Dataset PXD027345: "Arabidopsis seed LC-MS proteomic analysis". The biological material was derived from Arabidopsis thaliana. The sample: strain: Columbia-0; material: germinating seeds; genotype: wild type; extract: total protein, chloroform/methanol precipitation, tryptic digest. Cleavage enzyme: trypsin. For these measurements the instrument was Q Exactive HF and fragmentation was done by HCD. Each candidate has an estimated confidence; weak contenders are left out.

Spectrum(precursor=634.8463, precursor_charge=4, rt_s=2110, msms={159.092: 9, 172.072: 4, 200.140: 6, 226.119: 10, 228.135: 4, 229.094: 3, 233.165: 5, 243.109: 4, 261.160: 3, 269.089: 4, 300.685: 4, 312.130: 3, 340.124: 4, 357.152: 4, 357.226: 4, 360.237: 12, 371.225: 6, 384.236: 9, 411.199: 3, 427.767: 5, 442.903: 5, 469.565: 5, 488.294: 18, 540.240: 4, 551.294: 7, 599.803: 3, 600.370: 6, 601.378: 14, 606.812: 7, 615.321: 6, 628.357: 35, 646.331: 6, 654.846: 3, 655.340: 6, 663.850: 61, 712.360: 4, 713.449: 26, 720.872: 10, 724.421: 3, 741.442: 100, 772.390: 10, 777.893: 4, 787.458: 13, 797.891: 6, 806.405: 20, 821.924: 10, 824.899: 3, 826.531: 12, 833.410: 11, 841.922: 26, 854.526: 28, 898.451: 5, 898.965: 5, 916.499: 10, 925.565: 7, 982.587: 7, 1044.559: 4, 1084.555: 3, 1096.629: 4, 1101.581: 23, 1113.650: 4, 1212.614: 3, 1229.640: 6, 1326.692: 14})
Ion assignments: y3 +GRK (360.237); y4 +Q (488.294); y5 +L (601.378); y6 +W (787.458); y7 +E (916.499); y8 +Q (1044.559); y9 +G (1101.581); y9^2 (551.294); y10 +Q (1229.640); y10^2 (615.321); y11 +P (1326.692); y11^2 (663.850); y11^3 (442.903); y12^2 +N (720.872); y13^2 +N (777.893); y14^2 +G (806.405); y15^2 +A (841.922); b2 +NL (228.135); b3 +R (384.236); b5 +PF (628.357); b6 +L (741.442); b6^2 (371.225); b7 +I (854.526); b7^2 (427.767); b8 +A (925.565); b9 +G (982.587); b10 +N (1096.629); y9-NH3 (1084.555); y10-NH3 (1212.614); y10-NH3^2 (606.812); y11-H2O^2 (654.846); y11-NH3^2 (655.340); y12-NH3^2 (712.360); y14-NH3^2 (797.891); y15-NH3^2 (833.410); b6-NH3 (724.421); a2 (200.140); a6 (713.449); a7 (826.531); GN internal (172.072); PQ internal (226.119); NN internal (229.094); FL-CO internal (233.165); AGN internal (243.109); FL internal (261.160); AGNN internal (357.152); PQGQ internal (411.199); PQGQE internal (540.240); W immonium (159.092)
Candidates, best first:
#1 NLRPFLIAGNNPQGQEWLQGRK	99%
Modifications: none
Calculated monoisotopic mass: 2535.3459 Da
Precursor neutral mass: 2535.356 Da